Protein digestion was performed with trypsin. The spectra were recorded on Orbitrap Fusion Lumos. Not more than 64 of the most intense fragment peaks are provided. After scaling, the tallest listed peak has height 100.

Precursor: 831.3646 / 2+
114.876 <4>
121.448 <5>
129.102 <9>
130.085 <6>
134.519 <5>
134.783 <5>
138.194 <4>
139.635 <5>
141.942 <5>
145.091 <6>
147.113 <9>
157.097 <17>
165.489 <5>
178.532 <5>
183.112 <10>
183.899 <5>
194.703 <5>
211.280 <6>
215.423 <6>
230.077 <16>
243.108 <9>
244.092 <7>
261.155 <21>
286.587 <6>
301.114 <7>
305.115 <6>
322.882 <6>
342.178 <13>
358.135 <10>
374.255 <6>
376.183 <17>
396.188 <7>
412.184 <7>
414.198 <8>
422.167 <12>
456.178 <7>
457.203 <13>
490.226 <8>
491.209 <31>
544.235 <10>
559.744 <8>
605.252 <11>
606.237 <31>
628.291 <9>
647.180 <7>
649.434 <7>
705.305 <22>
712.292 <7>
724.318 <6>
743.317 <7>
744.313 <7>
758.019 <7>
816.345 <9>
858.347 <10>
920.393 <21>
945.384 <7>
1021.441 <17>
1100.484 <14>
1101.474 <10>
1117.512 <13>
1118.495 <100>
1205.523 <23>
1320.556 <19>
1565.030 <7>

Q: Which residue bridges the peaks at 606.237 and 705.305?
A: That is a gap of 99.068, so it matches valine (V) (residue mass 99.068).

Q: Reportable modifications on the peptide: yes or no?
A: Yes. On the peptide: deamidation on N13.

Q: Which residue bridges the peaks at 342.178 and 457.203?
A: Gap: 115.025 | Match: aspartate (D) | Residue mass: 115.027

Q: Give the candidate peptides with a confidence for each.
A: VGANDSPTSQVDN(deam)DNK - 0.98

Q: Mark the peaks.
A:
147.11	y1+
261.16	y2+
376.18	y3+
491.21	y4+
606.24	y5+
705.31	y6+
920.39	y8+
1021.44	y9+
1118.50	y10+
1205.52	y11+
1320.56	y12+
157.10	b2+
342.18	b4+
457.20	b5+
544.24	b6+
130.09	y1-NH3+
1100.48	y10-H2O+
1101.47	y10-NH3+
744.31	y14-H2O++
724.32	b8-H2O+
129.10	a2+
230.08	int. ND
243.11	int. GAN
301.11	int. AND
358.14	int. GAND
414.20	int. PTSQ
628.29	int. PTSQVD

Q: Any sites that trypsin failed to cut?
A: No, none.